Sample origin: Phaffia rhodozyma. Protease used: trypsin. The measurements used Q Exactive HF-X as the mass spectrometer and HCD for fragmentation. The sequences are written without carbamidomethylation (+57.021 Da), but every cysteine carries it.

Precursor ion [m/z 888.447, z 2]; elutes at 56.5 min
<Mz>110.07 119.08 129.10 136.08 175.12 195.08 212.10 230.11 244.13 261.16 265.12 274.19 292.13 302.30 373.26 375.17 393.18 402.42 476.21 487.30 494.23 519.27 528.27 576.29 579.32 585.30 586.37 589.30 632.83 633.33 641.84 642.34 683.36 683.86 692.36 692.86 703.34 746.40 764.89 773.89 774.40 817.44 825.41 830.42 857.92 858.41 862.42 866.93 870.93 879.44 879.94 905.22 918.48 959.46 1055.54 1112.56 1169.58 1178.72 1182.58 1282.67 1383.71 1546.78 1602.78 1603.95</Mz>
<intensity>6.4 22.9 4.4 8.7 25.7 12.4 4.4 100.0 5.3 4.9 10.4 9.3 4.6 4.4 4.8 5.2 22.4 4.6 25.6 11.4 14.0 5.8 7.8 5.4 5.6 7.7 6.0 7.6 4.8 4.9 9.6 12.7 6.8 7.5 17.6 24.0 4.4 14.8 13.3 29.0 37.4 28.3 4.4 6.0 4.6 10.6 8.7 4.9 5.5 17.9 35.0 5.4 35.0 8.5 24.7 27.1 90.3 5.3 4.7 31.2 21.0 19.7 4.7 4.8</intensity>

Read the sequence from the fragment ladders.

Charge 2+ and m/z 888.447 put the neutral mass of the precursor at 1774.879 Da.

y-ion series, C-terminus onward, starting at 19.018 (water plus a proton):
y1 175.12: +156.10 = R
y2 274.19: +99.07 = V
y3 373.26: +99.07 = V
y4 487.30: +114.04 = N
y5 586.37: +99.07 = V
y6 746.40: +160.03 = C(+57.02)
y7 817.44: +71.04 = A
y8 918.48: +101.04 = T
y9 1055.54: +137.06 = H
y10 1112.56: +57.02 = G
y11 1169.58: +57.02 = G
y12 1282.67: +113.09 = L/I
y13 1383.71: +101.04 = T
y14 1546.78: +163.07 = Y
From the end of the y ladder to the whole peptide (MH+): 229.11 = maybe Q + T; order not shown

The b series is read from the N-terminus and starts from a proton (1.007):
b2 230.11: +229.10 = maybe Q + T; order not shown
b3 393.18: +163.07 = Y
b4 494.23: +101.05 = T
b 858.41: +364.18 = a stretch that the mass alone does not identify
b 959.46: +101.05 = T

Sequence with mass gaps: [gap 229.10]YTLGGHTACVNVVR. Any L could be I.

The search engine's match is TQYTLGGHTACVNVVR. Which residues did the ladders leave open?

Gap 229.10 -> TQ (229.106)
The peptide's calculated mass is 1774.878 Da.

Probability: 99%
Peak identities: 110.07 Imm-H; 136.08 Imm-Y; 175.12 y1; 212.10 b2-18; 230.11 b2; 265.12 YT internal; 274.19 y2; 292.13 QY internal; 373.26 y3; 375.17 b3-18; 393.18 b3; 476.21 b4-18; 487.30 y4; 494.23 b4; 519.27 y9-18(2+); 528.27 y9(2+); 576.29 y11-18(2+); 585.30 y11(2+); 586.37 y5; 589.30 b5-18; 632.83 y12-18(2+); 633.33 y12-18(2+) isotope; 641.84 y12(2+); 642.34 y12(2+) isotope; 683.36 y13-18(2+); 683.86 y13-18(2+) isotope; 692.36 y13(2+); 692.86 y13(2+) isotope; 703.34 b7-18; 746.40 y6; 764.89 y14-18(2+); 773.89 y14(2+); 774.40 y14(2+) isotope; 817.44 y7; 830.42 a8; 858.41 b8; 879.44 p-18(2+); 879.94 p-18(2+) isotope; 918.48 y8; 959.46 b9; 1055.54 y9; 1112.56 y10; 1169.58 y11; 1282.67 y12; 1383.71 y13; 1546.78 y14